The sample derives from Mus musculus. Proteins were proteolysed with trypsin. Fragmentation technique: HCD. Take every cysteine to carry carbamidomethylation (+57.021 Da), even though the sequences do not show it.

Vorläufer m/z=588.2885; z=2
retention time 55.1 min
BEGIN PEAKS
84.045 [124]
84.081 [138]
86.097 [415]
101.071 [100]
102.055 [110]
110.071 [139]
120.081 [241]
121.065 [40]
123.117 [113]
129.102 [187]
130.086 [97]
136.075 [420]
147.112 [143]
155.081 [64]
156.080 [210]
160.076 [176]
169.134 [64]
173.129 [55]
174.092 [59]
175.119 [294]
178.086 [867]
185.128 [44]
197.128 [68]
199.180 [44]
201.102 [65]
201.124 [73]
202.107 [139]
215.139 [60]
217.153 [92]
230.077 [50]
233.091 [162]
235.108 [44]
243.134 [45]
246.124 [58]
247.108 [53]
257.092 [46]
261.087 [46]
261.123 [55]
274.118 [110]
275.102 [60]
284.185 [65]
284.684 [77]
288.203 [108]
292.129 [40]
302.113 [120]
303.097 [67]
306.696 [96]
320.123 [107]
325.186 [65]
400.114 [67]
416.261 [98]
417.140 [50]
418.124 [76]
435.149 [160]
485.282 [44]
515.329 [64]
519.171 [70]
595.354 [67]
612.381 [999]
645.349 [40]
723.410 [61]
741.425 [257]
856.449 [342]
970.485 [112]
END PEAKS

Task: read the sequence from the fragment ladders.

Since the precursor at m/z 588.2885 has charge 2+, its neutral mass is 1174.562 Da.

With water plus a proton (19.018) as the starting point, the y ladder from the C-terminus reads:
y1 175.119: +156.101 = R
y2 288.203: +113.084 = L/I
y3 416.261: +128.058 = Q
y4 515.329: +99.068 = V
y5 612.381: +97.052 = P
y6 741.425: +129.044 = E
y7 856.449: +115.024 = D
y8 970.485: +114.036 = N
Step from the final y ion to the whole peptide (MH+): 205.08 = Y with the terminal +42.01

b-ion ladder, read starting at the N-terminus, from a single proton (1.007):
b 320.123: +319.116 = a stretch that the mass alone does not identify
b 435.149: +115.026 = D

So the match is [+42.0106]-YNDEPVQIR, and its mass works out to 1174.562 Da. The masses do not tell L from I, so that choice is not read from the ladders.

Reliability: 0.85
Fragment assignments: immonium E-H2O at 84.05, immonium L/I at 86.10, immonium Q at 101.07, immonium E at 102.06, immonium Y at 136.08, PV-CO internal at 169.13, y1 at 175.12, a1 at 178.09, PV internal at 197.13, ND internal at 230.08, y2 at 288.20, a2 at 292.13, b2-H2O at 302.11, b2-NH3 at 303.10, y5²⁺ at 306.70, b2 at 320.12, PVQ internal at 325.19, y3 at 416.26, b3-H2O at 417.14, b3-NH3 at 418.12, b3 at 435.15, y4 at 515.33, y5-NH3 at 595.35, y5 at 612.38, y6-H2O at 723.41, y6 at 741.43, y7 at 856.45, y8 at 970.49